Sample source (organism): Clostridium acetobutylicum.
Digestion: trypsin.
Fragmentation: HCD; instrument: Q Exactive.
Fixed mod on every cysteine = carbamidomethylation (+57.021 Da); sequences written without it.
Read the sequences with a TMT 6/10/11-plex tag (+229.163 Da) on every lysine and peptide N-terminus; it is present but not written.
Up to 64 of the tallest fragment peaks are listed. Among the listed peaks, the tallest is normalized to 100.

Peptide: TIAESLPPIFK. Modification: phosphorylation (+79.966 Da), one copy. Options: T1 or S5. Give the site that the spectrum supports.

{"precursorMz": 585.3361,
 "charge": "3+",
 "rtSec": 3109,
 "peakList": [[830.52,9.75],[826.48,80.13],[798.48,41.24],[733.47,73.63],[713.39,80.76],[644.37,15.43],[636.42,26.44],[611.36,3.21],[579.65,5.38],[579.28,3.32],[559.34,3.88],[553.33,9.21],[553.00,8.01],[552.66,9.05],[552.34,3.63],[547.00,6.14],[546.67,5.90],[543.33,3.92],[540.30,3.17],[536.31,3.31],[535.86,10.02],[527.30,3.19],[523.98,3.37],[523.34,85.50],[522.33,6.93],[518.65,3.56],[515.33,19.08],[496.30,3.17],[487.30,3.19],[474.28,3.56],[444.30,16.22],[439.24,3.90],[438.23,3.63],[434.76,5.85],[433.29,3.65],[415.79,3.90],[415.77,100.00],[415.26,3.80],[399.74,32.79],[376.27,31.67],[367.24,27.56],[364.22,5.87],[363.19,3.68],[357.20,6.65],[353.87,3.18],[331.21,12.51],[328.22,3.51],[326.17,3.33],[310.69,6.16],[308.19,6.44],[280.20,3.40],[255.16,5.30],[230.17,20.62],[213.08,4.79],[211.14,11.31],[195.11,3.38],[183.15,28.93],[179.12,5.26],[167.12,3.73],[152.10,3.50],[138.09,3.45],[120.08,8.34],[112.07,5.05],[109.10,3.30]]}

The site is S5, that is, TIAES[Phospho]LPPIFK. S5, not T1, is consistent with b2 at 444.30, b3 at 515.33 and b4 at 644.37.

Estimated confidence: 0.99
Matched peaks:
| m/z | ion |
|---|---|
| 120.08 | imm(F) |
| 167.12 | internal-PP-CO |
| 183.15 | internal-LP-CO |
| 195.11 | internal-PP |
| 211.14 | internal-LP |
| 230.17 | whole tag |
| 308.19 | internal-LPP |
| 331.21 | b1 |
| 367.24 | y4^2 |
| 376.27 | y1 |
| 415.77 | y5^2 |
| 444.30 | b2 |
| 515.33 | b3 |
| 523.34 | y2 |
| 579.65 | parent-NH3^3 |
| 636.42 | y3 |
| 644.37 | b4 |
| 713.39 | b5-H3PO4 |
| 733.47 | y4 |
| 826.48 | b6-H3PO4 |
| 830.52 | y5 |